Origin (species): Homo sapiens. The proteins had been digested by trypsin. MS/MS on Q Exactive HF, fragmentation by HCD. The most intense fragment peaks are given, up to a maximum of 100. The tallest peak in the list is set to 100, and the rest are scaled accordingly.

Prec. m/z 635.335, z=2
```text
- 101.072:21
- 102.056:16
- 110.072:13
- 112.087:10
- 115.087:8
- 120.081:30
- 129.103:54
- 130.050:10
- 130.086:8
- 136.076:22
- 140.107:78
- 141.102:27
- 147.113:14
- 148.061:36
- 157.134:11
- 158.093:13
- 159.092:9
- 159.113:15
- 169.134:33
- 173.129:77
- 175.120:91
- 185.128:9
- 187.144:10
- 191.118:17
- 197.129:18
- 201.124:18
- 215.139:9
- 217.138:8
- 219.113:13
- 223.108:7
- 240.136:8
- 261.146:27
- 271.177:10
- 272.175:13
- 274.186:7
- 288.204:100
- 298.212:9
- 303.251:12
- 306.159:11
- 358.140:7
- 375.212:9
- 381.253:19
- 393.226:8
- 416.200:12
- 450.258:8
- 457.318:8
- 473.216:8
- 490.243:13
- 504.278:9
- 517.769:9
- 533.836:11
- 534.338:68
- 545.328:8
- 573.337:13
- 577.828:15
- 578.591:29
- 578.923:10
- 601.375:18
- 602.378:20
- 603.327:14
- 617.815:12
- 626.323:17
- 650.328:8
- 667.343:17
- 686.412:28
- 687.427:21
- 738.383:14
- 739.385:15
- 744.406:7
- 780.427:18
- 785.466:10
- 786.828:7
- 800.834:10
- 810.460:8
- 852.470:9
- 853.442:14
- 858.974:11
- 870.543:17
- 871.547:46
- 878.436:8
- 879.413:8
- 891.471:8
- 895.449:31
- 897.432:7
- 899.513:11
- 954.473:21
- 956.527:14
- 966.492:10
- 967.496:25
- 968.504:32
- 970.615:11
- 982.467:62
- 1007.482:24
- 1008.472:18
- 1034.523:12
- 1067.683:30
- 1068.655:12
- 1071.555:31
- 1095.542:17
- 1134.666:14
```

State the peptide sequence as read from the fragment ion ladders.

Precursor record: m/z 635.335 | charge 2+ | neutral mass 1268.655 Da.

y ladder (C-terminus first), start = water + proton (19.018):
y1 175.120: +156.102 = R
y2 288.204: +113.084 = L/I
y4 504.278: +216.074 = a gap that could be C + L/I, or D + T, or E + S
y5 667.343: +163.065 = Y
y6 780.427: +113.084 = L/I
y7 895.449: +115.022 = D
Gap from the last y ion to MH+: 374.21 = an unassigned stretch

Here is the b series, read from the N-terminus and starting from a proton (1.007):
b2 219.113: +218.106 = a gap that could be A + F
b3 375.212: +156.099 = R
b4 490.243: +115.031 = D
b5 603.327: +113.084 = L/I
b ion 982.467: +379.140 = an unassigned stretch
b ion 1095.542: +113.075 = L/I
Last b ion to MH+ minus water: 156.11 = R

The steps fix [218.106]RDLY[216.074]LR, where a mass stands for residues that they leave open. L = Leu or Ile.

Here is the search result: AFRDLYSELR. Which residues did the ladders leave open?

218.106 Da is AF, whose residues add up to 218.106.
216.074 Da is SE, whose residues add up to 216.075.
Peptide mass: 1268.651 Da (calculated).

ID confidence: 0.99
What each peak is:
288.204 y(2)
175.120 y(1)
982.467 b(8)
895.449 y(7)
120.081 imm. F
136.076 imm. Y
954.473 a(8)
780.427 y(6)
191.118 a(2)
626.323 parent-H2O^2
1095.542 b(9)
667.343 y(5)
102.056 imm. E
603.327 b(5)
490.243 b(4)
158.093 y(1)-NH3
219.113 b(2)
1034.523 y(8)-NH3
112.087 imm. R-NH3
271.177 y(2)-NH3
517.769 y(8)-NH3^2
504.278 y(4)
375.212 b(3)
878.436 y(7)-NH3
473.216 b(4)-NH3